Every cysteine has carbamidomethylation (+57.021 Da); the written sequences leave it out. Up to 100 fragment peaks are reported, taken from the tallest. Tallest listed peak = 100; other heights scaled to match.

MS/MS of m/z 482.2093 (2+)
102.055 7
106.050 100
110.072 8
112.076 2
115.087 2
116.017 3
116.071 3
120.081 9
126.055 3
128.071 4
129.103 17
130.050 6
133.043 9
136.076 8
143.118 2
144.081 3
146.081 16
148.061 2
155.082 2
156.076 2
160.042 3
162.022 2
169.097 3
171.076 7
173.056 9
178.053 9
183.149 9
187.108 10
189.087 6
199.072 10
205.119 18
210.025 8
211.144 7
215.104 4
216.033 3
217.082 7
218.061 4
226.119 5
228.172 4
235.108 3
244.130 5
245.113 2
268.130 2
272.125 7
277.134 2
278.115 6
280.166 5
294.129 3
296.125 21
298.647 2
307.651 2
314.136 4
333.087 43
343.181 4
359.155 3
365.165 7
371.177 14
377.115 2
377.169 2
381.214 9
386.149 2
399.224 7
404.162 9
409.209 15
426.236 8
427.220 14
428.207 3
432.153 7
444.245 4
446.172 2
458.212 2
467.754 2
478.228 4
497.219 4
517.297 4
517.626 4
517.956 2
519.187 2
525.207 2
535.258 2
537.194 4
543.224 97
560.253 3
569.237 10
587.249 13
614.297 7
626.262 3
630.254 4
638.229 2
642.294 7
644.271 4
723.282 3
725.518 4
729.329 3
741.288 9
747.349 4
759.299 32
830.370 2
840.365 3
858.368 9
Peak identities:
a1 102.055
y1 106.050
immonium C(cam) 133.043
y2-H2O 187.108
a2 189.087
b2-H2O 199.072
y2 205.119
b2 217.082
int(GDV) 272.125
b3-H2O 296.125
b3 314.136
int(CGD) 333.087
y4-H2O 359.155
int(PLC) 371.177
y4 377.169
a4 399.224
b4-H2O 409.209
b4 427.220
int(CGDV) 432.153
int(LCGD) 446.172
y5-H2O 519.187
y5 537.194
int(PLCGD) 543.224
b5-H2O 569.237
b5 587.249
b6-H2O 626.262
int(PLCGDV) 642.294
b6 644.271
y7-H2O 729.329
b7-H2O 741.288
b7 759.299
a8 830.370
b8-H2O 840.365
b8 858.368
Peptide: ESPLCGDVS (prob. 99%)
Calculated mass: 962.4015 Da | Error: +2.6 ppm | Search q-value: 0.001 | Organism: Homo sapiens | Neutral mass: 962.404 Da

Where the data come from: Origin (species): Homo sapiens. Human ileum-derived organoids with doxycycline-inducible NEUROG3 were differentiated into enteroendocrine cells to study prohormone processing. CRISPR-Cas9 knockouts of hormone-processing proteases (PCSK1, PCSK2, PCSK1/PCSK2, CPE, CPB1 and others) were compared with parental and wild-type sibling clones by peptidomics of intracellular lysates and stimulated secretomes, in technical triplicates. Conditions of this sample: genotype: wild type. No enzymatic digestion preceded the measurement of these peptides. Spectra from Orbitrap Exploris 480.